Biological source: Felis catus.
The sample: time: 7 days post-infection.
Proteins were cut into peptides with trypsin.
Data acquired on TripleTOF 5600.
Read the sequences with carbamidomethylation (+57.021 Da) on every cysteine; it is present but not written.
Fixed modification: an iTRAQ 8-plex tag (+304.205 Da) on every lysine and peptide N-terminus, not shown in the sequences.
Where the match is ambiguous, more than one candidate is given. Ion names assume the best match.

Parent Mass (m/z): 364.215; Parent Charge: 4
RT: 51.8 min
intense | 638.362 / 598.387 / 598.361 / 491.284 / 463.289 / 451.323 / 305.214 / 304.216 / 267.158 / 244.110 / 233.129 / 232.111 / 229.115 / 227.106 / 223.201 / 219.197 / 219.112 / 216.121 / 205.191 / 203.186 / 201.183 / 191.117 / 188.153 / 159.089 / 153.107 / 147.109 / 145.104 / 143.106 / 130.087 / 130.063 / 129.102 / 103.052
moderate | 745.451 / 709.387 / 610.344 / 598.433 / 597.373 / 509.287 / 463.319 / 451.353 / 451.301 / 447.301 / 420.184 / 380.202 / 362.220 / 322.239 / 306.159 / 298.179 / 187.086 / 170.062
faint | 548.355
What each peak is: y1 (451.323); y2 (598.387); y3 (745.451); b2 (491.284); b4 (709.387); a2 (463.289); tag ion (305.214)
Shortlist:
  GEAFFFK: 0.80
  GENQNRK: 0.10
Precursor neutral mass: 1452.831 Da